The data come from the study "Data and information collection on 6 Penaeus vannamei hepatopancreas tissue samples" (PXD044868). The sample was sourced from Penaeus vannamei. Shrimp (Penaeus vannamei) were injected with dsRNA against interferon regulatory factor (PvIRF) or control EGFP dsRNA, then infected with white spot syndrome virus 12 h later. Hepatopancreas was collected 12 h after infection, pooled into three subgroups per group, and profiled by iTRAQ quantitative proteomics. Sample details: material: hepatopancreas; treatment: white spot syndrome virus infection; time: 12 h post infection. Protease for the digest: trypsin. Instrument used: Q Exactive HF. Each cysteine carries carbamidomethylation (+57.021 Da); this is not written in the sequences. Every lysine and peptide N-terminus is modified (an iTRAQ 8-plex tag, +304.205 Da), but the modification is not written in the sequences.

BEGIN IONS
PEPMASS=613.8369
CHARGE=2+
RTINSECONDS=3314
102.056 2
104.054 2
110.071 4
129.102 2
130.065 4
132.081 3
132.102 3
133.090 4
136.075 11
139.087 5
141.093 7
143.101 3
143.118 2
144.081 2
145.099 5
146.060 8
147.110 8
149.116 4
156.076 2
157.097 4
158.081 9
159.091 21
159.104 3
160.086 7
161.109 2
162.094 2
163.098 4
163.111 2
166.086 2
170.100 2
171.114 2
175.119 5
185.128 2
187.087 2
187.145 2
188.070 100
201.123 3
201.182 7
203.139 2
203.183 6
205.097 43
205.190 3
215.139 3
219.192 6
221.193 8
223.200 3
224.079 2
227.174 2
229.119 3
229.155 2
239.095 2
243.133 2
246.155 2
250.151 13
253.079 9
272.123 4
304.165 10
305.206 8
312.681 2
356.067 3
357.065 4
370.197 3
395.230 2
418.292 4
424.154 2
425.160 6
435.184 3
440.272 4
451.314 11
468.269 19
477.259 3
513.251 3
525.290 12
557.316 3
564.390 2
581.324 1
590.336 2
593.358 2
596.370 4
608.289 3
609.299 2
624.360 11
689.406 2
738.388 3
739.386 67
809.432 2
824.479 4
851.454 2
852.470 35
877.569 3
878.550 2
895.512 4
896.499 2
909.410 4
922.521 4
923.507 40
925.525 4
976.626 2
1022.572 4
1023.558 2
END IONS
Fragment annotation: y(1) at 205.097, y(2) at 304.165, b(1) at 468.269, b(2) at 525.290, b(3) at 624.360, b(4) at 739.386, b(5) at 852.470, b(6) at 923.507, b(7) at 1022.572, y(1)-H2O at 187.087, a(1) at 440.272, a(3) at 596.370, a(5) at 824.479, a(6) at 895.512, int GV-CO at 129.102, int GV at 157.097, int LA at 185.128, int GVD at 272.123, immonium Y at 136.075, immonium W at 159.091
ID: YGVDLAVW (99%)
PTMs: only the fixed ones; Precursor error: -4.7 ppm; Intensity explained: 44%; Bond coverage: 7 of 7; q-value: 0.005; Precursor neutral mass: 1225.659 Da; Stretches of unproven order: none